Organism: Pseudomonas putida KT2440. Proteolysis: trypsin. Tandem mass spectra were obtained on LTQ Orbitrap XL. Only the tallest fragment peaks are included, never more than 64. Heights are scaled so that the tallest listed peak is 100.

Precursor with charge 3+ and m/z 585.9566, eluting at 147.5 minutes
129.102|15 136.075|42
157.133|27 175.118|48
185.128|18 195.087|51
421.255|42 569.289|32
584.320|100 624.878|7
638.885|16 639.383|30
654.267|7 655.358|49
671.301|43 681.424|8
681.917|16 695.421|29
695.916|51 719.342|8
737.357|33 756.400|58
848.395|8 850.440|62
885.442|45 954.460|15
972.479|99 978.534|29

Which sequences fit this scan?
IAEENNLSETAYFVR
Match probability: 99%

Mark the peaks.
y1+ (175.12), y3+ (421.26), y4+ (584.32), y5+ (655.36), y6+ (756.40), y7+ (885.44), y8+ (972.48), b2+ (185.13), b6+ (671.30), y8-H2O+ (954.46), b6-NH3+ (654.27), a2+ (157.13), Y immonium (136.08)

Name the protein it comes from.
Enzyme (PP_4315, Q88EY5), residues 38 to 52.

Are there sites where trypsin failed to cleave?
It has none.

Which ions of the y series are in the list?
y1, y3, y4, y5, y6, y7 and y8.

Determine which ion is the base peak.
m/z 584.320: y4+, the last 4 residues (YFVR), charge 1+.